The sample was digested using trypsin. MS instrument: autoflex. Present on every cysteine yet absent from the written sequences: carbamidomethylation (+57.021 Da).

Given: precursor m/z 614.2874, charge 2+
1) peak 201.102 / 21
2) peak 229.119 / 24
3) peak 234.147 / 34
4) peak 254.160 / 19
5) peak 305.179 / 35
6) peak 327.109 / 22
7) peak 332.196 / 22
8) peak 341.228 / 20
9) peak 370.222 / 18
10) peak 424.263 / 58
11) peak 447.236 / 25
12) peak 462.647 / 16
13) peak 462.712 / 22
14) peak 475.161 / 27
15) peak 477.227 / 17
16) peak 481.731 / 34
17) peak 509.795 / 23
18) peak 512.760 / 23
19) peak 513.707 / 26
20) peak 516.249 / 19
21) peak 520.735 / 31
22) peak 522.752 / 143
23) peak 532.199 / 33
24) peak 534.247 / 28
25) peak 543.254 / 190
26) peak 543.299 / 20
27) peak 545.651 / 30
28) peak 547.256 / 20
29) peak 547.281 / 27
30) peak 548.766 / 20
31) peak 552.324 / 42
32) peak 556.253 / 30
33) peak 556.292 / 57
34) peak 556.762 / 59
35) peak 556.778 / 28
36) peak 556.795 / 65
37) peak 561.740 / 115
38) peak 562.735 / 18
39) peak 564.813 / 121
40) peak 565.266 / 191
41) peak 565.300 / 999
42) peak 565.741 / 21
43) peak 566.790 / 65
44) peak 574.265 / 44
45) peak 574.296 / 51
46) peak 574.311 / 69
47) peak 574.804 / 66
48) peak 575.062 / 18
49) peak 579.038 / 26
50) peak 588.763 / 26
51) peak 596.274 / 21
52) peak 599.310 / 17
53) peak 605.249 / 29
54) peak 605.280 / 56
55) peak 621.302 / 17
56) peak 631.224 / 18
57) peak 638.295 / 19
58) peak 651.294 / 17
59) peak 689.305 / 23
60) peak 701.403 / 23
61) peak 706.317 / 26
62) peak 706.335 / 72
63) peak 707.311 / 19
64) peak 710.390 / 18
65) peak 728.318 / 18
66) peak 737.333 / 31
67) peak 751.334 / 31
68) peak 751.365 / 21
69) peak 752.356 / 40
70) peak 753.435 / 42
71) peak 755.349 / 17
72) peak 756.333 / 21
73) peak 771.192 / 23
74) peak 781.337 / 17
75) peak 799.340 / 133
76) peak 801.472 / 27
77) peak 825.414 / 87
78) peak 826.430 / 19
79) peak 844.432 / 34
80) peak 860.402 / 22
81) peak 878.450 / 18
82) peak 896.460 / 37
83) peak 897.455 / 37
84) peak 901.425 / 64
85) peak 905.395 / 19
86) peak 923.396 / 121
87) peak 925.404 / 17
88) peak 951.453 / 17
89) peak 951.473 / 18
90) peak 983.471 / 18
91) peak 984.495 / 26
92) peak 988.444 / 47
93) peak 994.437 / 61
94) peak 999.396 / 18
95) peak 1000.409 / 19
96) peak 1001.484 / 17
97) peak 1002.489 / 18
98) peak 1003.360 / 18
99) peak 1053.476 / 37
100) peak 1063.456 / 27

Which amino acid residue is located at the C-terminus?
K = lysine.

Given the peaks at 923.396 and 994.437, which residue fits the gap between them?
Between the peaks lies a gap of 71.041, matching alanine (A), for which the residue mass is 71.037.

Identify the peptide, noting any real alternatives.
IRAT(+79.97)QTGDASK
Probability: 99%
Close rivals: none in contention

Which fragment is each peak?
234.15	y2
305.18	y3
341.23	b3
424.26	b4-H3PO4
477.23	y5
552.32	b5-H3PO4
565.30	precursor-H3PO4(2+)
605.28	precursor-H2O(2+)
689.31	y7-NH3
706.34	y7
710.39	b7-H3PO4
751.37	b6
825.41	b8-H3PO4
860.40	y9-H3PO4
896.46	b9-H3PO4
905.40	b8-H2O
923.40	b8
994.44	b9
1063.46	b10-H2O

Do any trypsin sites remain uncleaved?
1, located after R2.

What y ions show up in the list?
y2, y3, y5 and y7.

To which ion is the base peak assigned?
m/z 565.300, ion precursor-H3PO4(2+), the whole peptide after loss of phosphoric acid.